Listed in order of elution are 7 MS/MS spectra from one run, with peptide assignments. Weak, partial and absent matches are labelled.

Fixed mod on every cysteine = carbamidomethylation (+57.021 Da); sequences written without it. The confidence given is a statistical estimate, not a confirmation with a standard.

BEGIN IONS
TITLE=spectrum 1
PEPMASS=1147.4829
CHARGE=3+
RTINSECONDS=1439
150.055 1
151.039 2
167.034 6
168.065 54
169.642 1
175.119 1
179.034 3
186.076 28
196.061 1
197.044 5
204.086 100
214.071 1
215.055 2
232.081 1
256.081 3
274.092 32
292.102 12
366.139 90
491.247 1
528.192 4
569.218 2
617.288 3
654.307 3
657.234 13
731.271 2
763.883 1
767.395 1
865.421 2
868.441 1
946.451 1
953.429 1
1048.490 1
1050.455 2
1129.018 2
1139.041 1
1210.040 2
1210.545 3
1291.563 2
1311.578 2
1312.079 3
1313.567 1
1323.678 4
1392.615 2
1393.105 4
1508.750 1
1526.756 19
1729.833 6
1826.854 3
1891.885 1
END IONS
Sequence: IVN[Glycan:HexNAc5Hex5NeuAc1]ETLYENTK
Confidence: 90%
Modified residues: an N-glycan of composition HexNAc5Hex5NeuAc1 on N3; Error: -0.4 ppm; Explained intensity: 85%
Peak annotations: oxonium HexNAc-2H2O 168.065; oxonium HexNAc-H2O 186.076; oxonium HexNAc 204.086; oxonium NeuAc-H2O 274.092; oxonium NeuAc 292.102; oxonium HexHexNAc 366.139; y4 491.247; oxonium Hex2HexNAc 528.192; y5 654.307; oxonium HexHexNAcNeuAc 657.234; Y1^2+ 763.883; y6 767.395; Y2^2+ 865.421; y7 868.441; Y3^2+ 946.451; Y0 1323.678; Y1 1526.756; Y2 1729.833; Y3 1891.885

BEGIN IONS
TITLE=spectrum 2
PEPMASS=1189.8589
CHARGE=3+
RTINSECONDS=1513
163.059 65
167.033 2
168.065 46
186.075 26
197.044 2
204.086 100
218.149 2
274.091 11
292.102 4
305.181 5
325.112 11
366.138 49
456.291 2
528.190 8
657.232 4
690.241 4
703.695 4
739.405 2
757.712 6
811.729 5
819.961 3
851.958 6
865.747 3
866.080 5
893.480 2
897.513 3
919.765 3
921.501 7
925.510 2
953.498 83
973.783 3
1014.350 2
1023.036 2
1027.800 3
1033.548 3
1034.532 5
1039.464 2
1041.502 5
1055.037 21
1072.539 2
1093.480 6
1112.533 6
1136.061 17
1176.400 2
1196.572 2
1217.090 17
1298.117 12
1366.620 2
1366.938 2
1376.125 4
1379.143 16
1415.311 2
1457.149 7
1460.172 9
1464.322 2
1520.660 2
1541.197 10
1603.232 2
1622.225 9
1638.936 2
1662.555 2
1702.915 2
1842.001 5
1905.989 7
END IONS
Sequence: VTVRPGESVM[Oxidation]VNISAK with an N-glycan of about 1865 Da, composition not settled
Confidence: 90%
Peak annotations: oxonium HexNAc-2H2O 168.065; oxonium HexNAc-H2O 186.075; oxonium HexNAc 204.086; y2 218.149; y3 305.181; oxonium HexHexNAc 366.138; b4 456.291; oxonium Hex2HexNAc 528.190; Y2^3+ 703.695; b7 739.405; Y3^3+ 757.712; Y4^3+ 811.729; Y0^2+ 851.958; Y5^3+ 865.747; Y5^3+ M+1 866.080; a9 897.513; b9 925.510; Y1^2+ 953.498; Y2^2+ 1055.037; b10 1072.539; Y3^2+ 1136.061; Y4^2+ 1217.090; Y5^2+ 1298.117; Y0 1702.915; Y1 1905.989

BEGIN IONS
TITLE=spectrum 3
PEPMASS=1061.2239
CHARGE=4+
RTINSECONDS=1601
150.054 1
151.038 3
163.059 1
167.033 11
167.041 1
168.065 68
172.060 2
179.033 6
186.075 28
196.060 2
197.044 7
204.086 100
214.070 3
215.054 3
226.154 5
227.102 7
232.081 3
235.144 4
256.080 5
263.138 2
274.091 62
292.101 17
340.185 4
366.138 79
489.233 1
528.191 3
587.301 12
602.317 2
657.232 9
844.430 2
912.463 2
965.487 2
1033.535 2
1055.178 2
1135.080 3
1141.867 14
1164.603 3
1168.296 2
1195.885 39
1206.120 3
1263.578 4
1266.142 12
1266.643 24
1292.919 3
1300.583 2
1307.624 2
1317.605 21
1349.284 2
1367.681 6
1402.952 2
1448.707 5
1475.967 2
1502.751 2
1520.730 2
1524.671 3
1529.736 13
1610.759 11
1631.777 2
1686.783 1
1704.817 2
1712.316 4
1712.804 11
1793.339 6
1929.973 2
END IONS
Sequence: VYPELPKPSISSN[Glycan:HexNAc4Hex5NeuAc1]NSKPVEDK
Confidence: 90%
Modified residues: an N-glycan of composition HexNAc4Hex5NeuAc1 on N13; Error: -2.7 ppm; Explained intensity: 72%
Peak annotations: oxonium HexNAc-2H2O 168.065; oxonium HexNAc-H2O 186.075; oxonium HexNAc 204.086; internal-PK 226.154; internal-PE 227.102; a2 235.144; b2 263.138; oxonium NeuAc-H2O 274.091; oxonium NeuAc 292.101; internal-PEL 340.185; oxonium HexHexNAc 366.138; b4 489.233; oxonium Hex2HexNAc 528.191; y5 587.301; b5 602.317; oxonium HexHexNAcNeuAc 657.232; Y1^3+ 844.430; y19^2+ 1033.535; Y0^2+ 1164.603; Y1^2+ 1266.142; Y1^2+ M+1 1266.643; Y2^2+ 1367.681; Y3^2+ 1448.707; Y4^2+ 1529.736; Y5^2+ 1610.759

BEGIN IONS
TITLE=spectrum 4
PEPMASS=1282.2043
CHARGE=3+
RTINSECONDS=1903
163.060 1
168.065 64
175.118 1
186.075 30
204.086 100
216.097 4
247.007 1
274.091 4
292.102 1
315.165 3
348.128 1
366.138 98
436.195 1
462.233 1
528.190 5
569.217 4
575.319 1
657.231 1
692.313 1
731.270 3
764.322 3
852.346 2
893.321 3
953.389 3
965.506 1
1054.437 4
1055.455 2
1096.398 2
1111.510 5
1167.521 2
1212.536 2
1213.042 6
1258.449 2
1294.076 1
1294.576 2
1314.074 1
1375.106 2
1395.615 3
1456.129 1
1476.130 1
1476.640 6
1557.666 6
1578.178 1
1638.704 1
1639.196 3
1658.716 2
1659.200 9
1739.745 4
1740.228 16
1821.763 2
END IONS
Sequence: DVGSCPNSQVFLYNLTTCQQTCR carrying about 1095 Da of N-glycan of unsettled composition, taking the precursor as the M+1 isotope peak
Confidence: 90%
Peak annotations: oxonium HexNAc-2H2O 168.065; y1 175.118; oxonium HexNAc-H2O 186.075; oxonium HexNAc 204.086; internal-SQ 216.097; internal-SQV 315.165; oxonium HexHexNAc 366.138; y3 436.195; internal-SQVF 462.233; oxonium Hex2HexNAc 528.190; y5 692.313; y6 852.346; y7 953.389; y8 1054.437; y9 1167.521; Y3^2+ 1658.716; Y4^2+ 1739.745

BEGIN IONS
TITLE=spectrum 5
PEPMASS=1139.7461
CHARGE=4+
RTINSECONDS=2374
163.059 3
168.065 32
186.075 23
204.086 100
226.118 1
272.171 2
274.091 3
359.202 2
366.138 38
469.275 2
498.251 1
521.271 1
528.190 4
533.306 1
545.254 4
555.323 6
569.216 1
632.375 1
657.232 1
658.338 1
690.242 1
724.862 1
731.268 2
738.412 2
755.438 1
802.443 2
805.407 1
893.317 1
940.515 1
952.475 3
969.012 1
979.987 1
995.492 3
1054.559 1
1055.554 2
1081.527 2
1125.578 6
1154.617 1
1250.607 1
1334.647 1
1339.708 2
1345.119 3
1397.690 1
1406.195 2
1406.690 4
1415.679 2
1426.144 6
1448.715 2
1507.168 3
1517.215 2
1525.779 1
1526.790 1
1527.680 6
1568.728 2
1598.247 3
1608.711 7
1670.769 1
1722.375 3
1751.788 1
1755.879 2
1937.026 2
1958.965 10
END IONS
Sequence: YLGNATAIFFLPDEGK carrying about 2799 Da of N-glycan of unsettled composition, taking the precursor as the M+1 isotope peak
Confidence: 90%
Peak annotations: oxonium HexNAc-2H2O 168.065; oxonium HexNAc-H2O 186.075; oxonium HexNAc 204.086; oxonium NeuAc-H2O 274.091; oxonium HexHexNAc 366.138; oxonium Hex2HexNAc 528.190; y5 545.254; oxonium HexHexNAcNeuAc 657.232; y6 658.338; y7 805.407; y8 952.475; Y1^2+ 979.987; b10-NH3 1081.527; b13-NH3 1406.690; Y0 1755.879; Y1 1958.965

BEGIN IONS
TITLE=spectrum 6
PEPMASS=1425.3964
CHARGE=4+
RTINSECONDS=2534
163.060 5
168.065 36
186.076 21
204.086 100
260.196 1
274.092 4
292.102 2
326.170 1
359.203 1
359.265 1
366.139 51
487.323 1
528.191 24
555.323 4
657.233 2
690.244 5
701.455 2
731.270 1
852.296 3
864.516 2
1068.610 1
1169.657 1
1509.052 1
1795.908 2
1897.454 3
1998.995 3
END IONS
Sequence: unassigned

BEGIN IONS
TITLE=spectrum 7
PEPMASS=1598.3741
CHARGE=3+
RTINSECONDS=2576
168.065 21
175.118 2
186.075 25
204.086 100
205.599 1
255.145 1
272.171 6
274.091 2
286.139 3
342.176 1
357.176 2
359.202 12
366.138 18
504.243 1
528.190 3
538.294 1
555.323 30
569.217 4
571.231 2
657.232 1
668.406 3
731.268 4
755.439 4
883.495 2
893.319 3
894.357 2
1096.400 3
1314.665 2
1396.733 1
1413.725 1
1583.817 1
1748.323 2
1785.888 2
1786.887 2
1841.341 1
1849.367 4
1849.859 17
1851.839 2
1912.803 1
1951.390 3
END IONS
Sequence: unidentified

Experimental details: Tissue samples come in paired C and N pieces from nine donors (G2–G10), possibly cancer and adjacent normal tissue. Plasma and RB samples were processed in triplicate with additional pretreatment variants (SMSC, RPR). The proteins were cleaved with trypsin. MS/MS fragmentation: HCD.